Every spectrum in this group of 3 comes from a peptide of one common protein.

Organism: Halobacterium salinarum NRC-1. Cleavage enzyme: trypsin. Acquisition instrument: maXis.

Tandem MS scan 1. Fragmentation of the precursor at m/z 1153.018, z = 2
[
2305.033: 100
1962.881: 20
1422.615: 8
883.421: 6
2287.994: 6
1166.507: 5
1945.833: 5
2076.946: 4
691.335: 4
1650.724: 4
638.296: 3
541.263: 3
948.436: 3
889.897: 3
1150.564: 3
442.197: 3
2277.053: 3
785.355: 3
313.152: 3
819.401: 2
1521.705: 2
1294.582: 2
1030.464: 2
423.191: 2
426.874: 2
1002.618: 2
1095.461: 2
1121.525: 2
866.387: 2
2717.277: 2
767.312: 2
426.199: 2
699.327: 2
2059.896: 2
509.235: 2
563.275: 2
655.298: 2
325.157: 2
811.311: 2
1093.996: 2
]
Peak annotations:
int(PSQ): 313.15
b3-H2O: 325.16
b4-NH3: 423.19
b5-H2O: 509.24
int(PSQEV): 541.26
y5: 563.28
b6: 655.30
y6: 691.34
b7-NH3: 767.31
y7: 819.40
b8-NH3: 866.39
b8: 883.42
y15^2+: 889.90
y8: 948.44
y18-NH3^2+: 1030.46
y9: 1095.46
b10-H2O: 1121.53
y10: 1166.51
y11: 1294.58
y12: 1422.62
y13: 1521.71
y14: 1650.72
y17-NH3: 1945.83
y17: 1962.88
y18-NH3: 2059.90
y18: 2076.95
prec: 2305.03
Assignment: EVNPSQEVQQAM[Oxidation]EQQTSAER
Match probability: 0.99

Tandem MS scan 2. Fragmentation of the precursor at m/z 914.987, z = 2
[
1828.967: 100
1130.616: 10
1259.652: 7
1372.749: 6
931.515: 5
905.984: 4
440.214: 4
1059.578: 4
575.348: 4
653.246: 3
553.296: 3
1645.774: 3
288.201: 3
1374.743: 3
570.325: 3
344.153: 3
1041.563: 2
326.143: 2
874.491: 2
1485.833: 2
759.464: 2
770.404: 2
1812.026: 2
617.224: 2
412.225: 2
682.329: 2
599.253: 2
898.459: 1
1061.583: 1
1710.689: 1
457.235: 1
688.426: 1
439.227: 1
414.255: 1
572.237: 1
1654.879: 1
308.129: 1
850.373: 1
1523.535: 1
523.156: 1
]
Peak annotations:
y2: 288.20
b3-H2O: 326.14
b3: 344.15
b4-H2O: 439.23
b4-NH3: 440.21
b4: 457.24
b5-NH3: 553.30
b5: 570.33
y5: 575.35
b6-NH3: 682.33
y6: 688.43
y7: 759.46
b7: 770.40
y8: 874.49
b8: 898.46
prec-H2O^2+: 905.98
y9: 931.52
y10-H2O: 1041.56
y10: 1059.58
y11: 1130.62
y12: 1259.65
y13: 1372.75
y14: 1485.83
b16: 1654.88
prec: 1828.97
Assignment: QSQILEAQGDAISTVLR
Match probability: 0.99

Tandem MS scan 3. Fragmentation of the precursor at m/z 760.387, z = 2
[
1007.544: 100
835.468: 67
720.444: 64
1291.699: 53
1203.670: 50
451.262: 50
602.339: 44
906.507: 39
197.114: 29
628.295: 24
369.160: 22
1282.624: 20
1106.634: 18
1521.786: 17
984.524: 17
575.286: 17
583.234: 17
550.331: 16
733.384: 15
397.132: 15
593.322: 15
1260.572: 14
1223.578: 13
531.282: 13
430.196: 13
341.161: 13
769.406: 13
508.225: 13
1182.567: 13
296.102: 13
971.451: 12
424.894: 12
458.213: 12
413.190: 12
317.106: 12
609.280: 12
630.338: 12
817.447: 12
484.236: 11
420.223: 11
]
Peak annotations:
b3: 317.11
b4-NH3: 397.13
y3: 451.26
int(PVTAD): 484.24
y4: 550.33
y11^2+: 602.34
y6: 720.44
y7-H2O: 817.45
y7: 835.47
y8: 906.51
y9: 1007.54
y10: 1106.63
y11: 1203.67
Assignment: DNSPVTADAVVYIR
Match probability: 0.99

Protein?
Bifunctional short chain isoprenyl diphosphate synthase (ids, Q9HSA8).

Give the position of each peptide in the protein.
DNSPVTADAVVYIR (103-116), EVNPSQEVQQAMEQQTSAER (187-206), QSQILEAQGDAISTVLR (242-258).

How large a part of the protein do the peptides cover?
Of the 392 residues in the protein, the peptides cover 51, or 13%.